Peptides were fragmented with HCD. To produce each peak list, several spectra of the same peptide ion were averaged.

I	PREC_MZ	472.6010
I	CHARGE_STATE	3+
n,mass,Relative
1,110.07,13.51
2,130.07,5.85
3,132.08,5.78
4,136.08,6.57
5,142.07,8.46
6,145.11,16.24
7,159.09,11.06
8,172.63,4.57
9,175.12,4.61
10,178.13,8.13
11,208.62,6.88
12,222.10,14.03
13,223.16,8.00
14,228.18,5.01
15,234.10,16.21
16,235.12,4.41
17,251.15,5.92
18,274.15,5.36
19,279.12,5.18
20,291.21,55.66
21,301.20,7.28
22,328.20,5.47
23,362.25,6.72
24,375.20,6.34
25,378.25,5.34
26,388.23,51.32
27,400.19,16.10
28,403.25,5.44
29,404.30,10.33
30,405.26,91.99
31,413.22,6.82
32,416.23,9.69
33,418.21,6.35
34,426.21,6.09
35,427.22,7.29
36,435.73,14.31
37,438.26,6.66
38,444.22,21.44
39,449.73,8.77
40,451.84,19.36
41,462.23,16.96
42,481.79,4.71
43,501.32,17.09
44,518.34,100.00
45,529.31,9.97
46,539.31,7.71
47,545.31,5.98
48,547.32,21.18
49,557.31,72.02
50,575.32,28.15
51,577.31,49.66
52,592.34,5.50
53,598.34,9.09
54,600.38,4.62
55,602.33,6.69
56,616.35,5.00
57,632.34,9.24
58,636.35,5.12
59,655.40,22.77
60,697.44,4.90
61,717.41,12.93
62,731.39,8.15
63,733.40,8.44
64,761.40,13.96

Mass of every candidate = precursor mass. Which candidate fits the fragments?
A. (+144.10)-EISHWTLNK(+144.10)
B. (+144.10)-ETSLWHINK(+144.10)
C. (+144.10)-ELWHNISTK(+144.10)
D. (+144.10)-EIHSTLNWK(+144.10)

Option B, (+144.10)-ETSLWHINK(+144.10). Matching b and y ions: 6 for A, 11 for B, 2 for C and 4 for D.

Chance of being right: 0.99
Assignments: 291.21 -> y1 | 405.26 -> y2 | 518.34 -> y3 | 655.40 -> y4 | 328.20 -> y4^2 | 274.15 -> b1 | 375.20 -> b2 | 462.23 -> b3 | 575.32 -> b4 | 761.40 -> b5 | 449.73 -> b6^2 | 388.23 -> y2-NH3 | 501.32 -> y3-NH3 | 444.22 -> b3-H2O | 557.31 -> b4-H2O | 547.32 -> a4 | 733.40 -> a5 | 223.16 -> int. HI-CO | 251.15 -> int. HI | 110.07 -> H immonium | 159.09 -> W immonium | 145.11 -> intact tag